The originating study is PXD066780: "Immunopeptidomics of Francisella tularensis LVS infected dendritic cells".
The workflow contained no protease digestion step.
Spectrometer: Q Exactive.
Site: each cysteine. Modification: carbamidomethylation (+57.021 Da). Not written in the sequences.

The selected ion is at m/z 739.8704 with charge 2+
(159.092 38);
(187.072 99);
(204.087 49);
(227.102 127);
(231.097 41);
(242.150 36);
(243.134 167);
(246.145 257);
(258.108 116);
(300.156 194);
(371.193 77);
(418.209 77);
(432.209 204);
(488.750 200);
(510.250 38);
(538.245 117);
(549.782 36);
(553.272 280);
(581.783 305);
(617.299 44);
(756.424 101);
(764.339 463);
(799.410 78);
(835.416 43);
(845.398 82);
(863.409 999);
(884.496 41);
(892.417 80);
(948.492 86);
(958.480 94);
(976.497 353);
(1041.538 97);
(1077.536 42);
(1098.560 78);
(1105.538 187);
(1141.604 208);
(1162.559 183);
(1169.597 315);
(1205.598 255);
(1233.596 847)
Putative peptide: RYM[Oxidation]APEVLEGAIN
How sure: 99%
Next best: none close
Modifications: oxidation on M3
Formula: C64H103N17O21S
Error: +1.8 ppm
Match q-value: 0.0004
Measured neutral mass: 1477.726 Da
Order not shown by the fragments: R1-A4, P5-E6, I12-N13
Assigned peaks:
187.072,int(EG)
227.102,int(PE)
242.150,int(GAI)
243.134,int(LE)
246.145,y2
258.108,int(EGA)
300.156,y3-NH3
371.193,int(LEGA)
432.209,b7^2
488.750,b8^2
510.250,a4
538.245,b4
553.272,b9^2
581.783,b10^2
617.299,b11^2
764.339,b6
799.410,b7-CH4SO
835.416,a7
845.398,b7-H2O
863.409,b7
958.480,b8-H2O
976.497,b8
1041.538,b9-CH4SO
1077.536,a9
1098.560,b10-CH4SO
1105.538,b9
1162.559,b10
1169.597,b11-CH4SO
1205.598,a11
1233.596,b11